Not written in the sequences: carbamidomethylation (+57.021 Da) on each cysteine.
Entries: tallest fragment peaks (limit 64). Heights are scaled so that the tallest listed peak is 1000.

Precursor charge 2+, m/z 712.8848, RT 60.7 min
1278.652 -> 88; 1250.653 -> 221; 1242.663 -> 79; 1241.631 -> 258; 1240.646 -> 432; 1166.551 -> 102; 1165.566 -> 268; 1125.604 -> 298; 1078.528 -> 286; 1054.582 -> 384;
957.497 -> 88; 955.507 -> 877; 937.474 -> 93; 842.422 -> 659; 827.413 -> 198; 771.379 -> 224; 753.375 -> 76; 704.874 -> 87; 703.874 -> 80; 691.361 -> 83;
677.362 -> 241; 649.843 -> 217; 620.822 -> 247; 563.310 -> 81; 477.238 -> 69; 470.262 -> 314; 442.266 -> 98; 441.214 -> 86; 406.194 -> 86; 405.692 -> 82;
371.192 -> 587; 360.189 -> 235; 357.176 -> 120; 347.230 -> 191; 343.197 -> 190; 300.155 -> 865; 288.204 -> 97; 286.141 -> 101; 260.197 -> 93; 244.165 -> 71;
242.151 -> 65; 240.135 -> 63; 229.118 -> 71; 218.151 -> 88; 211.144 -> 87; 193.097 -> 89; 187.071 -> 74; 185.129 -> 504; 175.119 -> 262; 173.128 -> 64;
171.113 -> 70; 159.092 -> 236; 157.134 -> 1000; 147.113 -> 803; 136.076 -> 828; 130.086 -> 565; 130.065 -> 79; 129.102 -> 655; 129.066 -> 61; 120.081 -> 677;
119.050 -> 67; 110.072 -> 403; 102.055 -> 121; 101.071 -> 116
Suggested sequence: ALDAVIASVTDSLK plus a sodium ion in place of a proton (+21.982 Da), site not determined
Conf.: 0.90
Fragment ions:
1278.652 -> 88 = b13; 1250.653 -> 221 = a13; 1242.663 -> 79 = ?; 1241.631 -> 258 = ?; 1240.646 -> 432 = y12; 1166.551 -> 102 = ?; 1165.566 -> 268 = b12; 1125.604 -> 298 = y11; 1078.528 -> 286 = b11; 1054.582 -> 384 = y10;
957.497 -> 88 = ?; 955.507 -> 877 = y9; 937.474 -> 93 = ?; 842.422 -> 659 = y8; 827.413 -> 198 = ?; 771.379 -> 224 = y7; 753.375 -> 76 = y7-H2O; 704.874 -> 87 = ?; 703.874 -> 80 = p-H2O++; 691.361 -> 83 = ?;
677.362 -> 241 = y13++; 649.843 -> 217 = ?; 620.822 -> 247 = y12++; 563.310 -> 81 = y11++; 477.238 -> 69 = ?; 470.262 -> 314 = b5; 442.266 -> 98 = a5; 441.214 -> 86 = ?; 406.194 -> 86 = ?; 405.692 -> 82 = ?;
371.192 -> 587 = b4; 360.189 -> 235 = ?; 357.176 -> 120 = ?; 347.230 -> 191 = y3; 343.197 -> 190 = a4; 300.155 -> 865 = b3; 288.204 -> 97 = ?; 286.141 -> 101 = internal-DAV; 260.197 -> 93 = y2; 244.165 -> 71 = ?;
242.151 -> 65 = ?; 240.135 -> 63 = ?; 229.118 -> 71 = internal-LD; 218.151 -> 88 = ?; 211.144 -> 87 = ?; 193.097 -> 89 = ?; 187.071 -> 74 = internal-DA; 185.129 -> 504 = b2; 175.119 -> 262 = ?; 173.128 -> 64 = ?;
171.113 -> 70 = internal-AV; 159.092 -> 236 = ?; 157.134 -> 1000 = a2; 147.113 -> 803 = y1; 136.076 -> 828 = ?; 130.086 -> 565 = y1-NH3; 130.065 -> 79 = ?; 129.102 -> 655 = y1-H2O; 129.066 -> 61 = ?; 120.081 -> 677 = ?;
119.050 -> 67 = ?; 110.072 -> 403 = ?; 102.055 -> 121 = ?; 101.071 -> 116 = ?

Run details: Cleaved with trypsin. Measured on Q Exactive HF (HCD).